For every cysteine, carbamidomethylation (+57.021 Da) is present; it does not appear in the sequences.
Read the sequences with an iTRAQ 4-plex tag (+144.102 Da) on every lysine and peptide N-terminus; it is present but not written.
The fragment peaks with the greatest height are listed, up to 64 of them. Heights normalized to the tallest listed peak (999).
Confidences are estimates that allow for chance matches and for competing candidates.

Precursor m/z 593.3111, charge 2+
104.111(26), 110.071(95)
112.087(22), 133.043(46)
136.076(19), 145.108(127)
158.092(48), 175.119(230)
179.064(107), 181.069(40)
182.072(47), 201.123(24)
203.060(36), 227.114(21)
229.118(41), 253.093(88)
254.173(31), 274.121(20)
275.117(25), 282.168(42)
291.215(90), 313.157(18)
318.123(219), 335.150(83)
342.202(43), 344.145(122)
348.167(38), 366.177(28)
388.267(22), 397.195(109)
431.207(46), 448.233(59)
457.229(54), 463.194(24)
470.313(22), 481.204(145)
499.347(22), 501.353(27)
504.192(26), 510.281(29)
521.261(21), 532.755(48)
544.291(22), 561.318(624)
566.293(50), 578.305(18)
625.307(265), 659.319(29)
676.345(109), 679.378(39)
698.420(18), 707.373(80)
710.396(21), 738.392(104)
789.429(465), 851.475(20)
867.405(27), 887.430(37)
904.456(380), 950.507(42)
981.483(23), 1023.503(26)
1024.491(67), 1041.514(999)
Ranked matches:
#1 HDLDLICR (99%)
Share of listed intensity explained: 61%; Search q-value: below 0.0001; Residues whose order the peaks leave open: none
Interpreted peaks: 110.071 imm(H), 112.087 imm(R-NH3), 133.043 imm(C(cam)), 145.108 intact tag, 158.092 y1-NH3, 175.119 y1, 201.123 internal DL-CO, 229.118 internal DL, 254.173 a1, 274.121 internal IC, 282.168 b1, 313.157 b4^2, 318.123 y2-NH3, 335.150 y2, 342.202 internal LDL, 344.145 internal DLD, 397.195 b2, 431.207 y3-NH3, 448.233 y3, 457.229 internal DLDL, 510.281 b3, 544.291 y4-NH3, 561.318 y4, 625.307 b4, 659.319 y5-NH3, 676.345 y5, 710.396 a5, 738.392 b5, 789.429 y6, 851.475 b6, 887.430 y7-NH3, 904.456 y7

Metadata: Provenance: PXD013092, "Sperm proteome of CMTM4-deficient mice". Sample organism: Mus musculus. Sample details: material: sperm; itraq mix: Cmtm4 knockout and wild type. Proteins were digested with trypsin. Analysis was carried out on Q Exactive.